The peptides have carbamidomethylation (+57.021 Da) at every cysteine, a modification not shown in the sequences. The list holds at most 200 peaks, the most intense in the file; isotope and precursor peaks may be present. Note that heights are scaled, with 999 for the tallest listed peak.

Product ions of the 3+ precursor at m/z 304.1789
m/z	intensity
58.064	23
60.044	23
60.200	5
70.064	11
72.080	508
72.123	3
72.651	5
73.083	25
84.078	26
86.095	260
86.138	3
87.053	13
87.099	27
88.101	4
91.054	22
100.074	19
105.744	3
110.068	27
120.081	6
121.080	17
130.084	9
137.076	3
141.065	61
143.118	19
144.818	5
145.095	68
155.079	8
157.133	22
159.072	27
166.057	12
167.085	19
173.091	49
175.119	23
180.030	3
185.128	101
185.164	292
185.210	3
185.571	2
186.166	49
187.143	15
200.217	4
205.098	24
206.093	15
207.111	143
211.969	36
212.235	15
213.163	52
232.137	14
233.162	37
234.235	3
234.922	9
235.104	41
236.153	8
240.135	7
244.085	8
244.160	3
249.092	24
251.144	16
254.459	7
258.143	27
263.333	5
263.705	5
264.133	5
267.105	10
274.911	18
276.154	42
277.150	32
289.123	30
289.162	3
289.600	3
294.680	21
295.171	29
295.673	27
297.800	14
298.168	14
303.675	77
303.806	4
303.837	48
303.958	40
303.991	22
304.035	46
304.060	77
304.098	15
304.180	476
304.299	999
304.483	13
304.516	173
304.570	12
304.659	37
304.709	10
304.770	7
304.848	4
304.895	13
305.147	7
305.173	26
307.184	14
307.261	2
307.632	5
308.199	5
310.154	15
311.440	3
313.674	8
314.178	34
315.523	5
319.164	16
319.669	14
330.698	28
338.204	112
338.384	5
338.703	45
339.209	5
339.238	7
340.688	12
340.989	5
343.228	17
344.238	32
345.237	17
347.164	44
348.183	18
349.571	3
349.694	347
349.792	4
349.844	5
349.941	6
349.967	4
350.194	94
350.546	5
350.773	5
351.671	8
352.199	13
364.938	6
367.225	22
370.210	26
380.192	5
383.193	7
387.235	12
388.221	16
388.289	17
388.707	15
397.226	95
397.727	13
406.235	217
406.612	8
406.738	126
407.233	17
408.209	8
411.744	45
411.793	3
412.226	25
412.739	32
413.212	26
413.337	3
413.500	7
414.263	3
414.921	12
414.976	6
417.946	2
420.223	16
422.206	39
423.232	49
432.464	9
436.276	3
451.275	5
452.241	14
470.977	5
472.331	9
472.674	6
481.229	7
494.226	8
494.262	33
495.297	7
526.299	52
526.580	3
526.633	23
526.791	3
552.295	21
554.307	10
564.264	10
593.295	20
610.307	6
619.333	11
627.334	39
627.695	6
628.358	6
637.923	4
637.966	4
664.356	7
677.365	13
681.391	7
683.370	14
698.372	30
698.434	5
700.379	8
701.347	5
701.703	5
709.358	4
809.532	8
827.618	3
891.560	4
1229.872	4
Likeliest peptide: VLGSHAK[Carbamyl]R (55%); or anything else (45%)
What each peak is: 60.044 = immonium S, 72.080 = immonium V, 73.083 = immonium V isotope, 86.095 = immonium L/I, 87.099 = immonium L/I isotope, 88.101 = immonium L/I 2nd isotope, 175.119 = y1, 185.164 = a2, 186.166 = a2 isotope, 213.163 = b2, 304.180 = precursor+++, 304.516 = precursor+++ isotope, 340.688 = y6-H2O++, 349.694 = y6++, 397.226 = y7-H2O++, 397.727 = y7-H2O++ isotope, 406.235 = y7++, 406.738 = y7++ isotope, 554.307 = y4, 698.372 = y6

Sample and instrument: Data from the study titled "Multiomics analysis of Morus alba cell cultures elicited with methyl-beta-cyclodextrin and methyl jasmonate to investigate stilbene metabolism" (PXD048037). organism=Morus alba. Proteolysis: trypsin. Peptides were fragmented with CID and the spectra were recorded on 6550 iFunnel Q-TOF LC/MS.